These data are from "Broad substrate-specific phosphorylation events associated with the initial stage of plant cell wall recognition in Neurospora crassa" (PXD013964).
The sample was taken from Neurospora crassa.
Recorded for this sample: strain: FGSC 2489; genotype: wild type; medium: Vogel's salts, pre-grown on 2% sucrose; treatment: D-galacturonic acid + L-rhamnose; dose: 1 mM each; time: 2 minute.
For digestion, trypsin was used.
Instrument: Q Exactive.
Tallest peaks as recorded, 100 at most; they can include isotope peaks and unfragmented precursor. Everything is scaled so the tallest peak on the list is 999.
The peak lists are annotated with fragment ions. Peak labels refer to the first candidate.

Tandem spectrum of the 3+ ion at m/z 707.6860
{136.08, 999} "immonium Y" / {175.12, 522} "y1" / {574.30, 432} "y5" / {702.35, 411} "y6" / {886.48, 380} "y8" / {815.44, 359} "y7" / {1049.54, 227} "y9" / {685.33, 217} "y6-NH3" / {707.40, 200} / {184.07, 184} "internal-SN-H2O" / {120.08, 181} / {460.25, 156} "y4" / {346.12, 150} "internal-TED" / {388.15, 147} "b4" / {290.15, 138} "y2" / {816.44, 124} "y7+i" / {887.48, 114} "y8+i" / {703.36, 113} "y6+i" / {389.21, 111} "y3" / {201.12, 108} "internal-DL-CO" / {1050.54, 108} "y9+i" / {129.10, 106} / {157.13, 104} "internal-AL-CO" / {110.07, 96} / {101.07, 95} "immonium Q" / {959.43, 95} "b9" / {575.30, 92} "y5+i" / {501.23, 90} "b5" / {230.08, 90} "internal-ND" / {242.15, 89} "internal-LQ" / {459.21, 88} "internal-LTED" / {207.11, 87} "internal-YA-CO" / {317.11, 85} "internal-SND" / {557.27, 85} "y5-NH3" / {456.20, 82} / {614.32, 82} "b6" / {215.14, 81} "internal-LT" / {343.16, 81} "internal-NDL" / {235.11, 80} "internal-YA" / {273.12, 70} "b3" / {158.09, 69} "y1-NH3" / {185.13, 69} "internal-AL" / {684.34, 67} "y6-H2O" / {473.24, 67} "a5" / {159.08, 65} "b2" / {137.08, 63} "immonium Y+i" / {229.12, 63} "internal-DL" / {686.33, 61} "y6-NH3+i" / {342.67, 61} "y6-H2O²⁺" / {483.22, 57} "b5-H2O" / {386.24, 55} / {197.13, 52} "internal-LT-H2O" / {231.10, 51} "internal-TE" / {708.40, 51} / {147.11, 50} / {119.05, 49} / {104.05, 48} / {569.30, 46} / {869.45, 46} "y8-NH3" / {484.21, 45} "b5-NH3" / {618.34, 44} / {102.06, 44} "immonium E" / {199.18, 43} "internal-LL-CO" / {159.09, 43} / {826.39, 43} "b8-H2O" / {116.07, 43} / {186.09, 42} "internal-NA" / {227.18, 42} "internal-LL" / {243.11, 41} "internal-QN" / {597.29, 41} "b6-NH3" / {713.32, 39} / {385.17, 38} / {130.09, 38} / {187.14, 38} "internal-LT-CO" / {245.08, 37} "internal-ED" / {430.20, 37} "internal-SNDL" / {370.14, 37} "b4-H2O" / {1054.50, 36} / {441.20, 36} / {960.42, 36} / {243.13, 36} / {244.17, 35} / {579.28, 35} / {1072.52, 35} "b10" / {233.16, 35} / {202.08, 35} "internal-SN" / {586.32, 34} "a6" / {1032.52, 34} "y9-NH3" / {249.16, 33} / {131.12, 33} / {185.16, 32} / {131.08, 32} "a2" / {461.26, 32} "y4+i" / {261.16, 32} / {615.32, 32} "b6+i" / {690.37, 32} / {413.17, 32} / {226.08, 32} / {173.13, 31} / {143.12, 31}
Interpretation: ASNDLLTEDIYALQNAVDR
Est. probability: 0.99
Modified residues: none; Formula: C90H145N25O34; Theoretical neutral mass: 2120.0386 Da; Error: -1.1 ppm; Cleavages seen: 15 of 18; Protein's organism: Neurospora crassa; Residues the ladder does not order: A1-S2, T7-D9